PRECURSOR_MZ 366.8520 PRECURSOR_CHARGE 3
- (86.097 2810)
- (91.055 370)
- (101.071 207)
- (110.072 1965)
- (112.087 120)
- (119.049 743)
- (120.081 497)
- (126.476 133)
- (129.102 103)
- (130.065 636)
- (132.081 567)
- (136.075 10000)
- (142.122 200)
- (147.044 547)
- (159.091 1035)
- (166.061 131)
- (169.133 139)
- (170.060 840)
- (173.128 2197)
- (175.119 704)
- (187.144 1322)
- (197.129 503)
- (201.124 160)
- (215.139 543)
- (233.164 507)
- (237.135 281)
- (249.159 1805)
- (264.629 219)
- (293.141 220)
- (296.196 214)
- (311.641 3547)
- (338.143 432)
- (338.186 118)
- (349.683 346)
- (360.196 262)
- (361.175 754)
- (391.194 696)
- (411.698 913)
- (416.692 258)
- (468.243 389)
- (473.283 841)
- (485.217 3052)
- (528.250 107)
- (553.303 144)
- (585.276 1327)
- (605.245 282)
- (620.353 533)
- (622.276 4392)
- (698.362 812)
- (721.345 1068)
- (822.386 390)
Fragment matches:
86.097 imm(L/I)
110.072 imm(H)
112.087 imm(R-NH3)
120.081 imm(F)
136.075 imm(Y)
173.128 internal TV-CO
175.119 y1
187.144 internal LT-CO
197.129 internal LT-H2O
201.124 internal TV
215.139 internal LT
237.135 internal VH
249.159 a2
311.641 y4^2
361.175 y5^2
411.698 y6^2
468.243 y7^2
485.217 y3
605.245 y4-NH3
622.276 y4
721.345 y5
822.386 y6
Best candidate: YLTVHFM(diox)R
Probability correct: 0.90
Other contenders: nothing close
Modifications: dioxidation on M7
Elemental formula: C50H75N13O13S
Calculated monoisotopic mass: 1097.5328 Da
Backbone bonds with an ion: 6 of 7
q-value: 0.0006
From protein: Ubiquitin carboxyl-terminal hydrolase (SMACR_06800, A0A8S8ZPZ3)
Protein positions: 311-318
Residues whose order the peaks leave open: F6-M7

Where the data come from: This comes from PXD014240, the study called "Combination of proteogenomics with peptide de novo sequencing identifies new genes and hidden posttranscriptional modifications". The sample under study is from Sordaria macrospora. Peptides were produced with trypsin as the protease.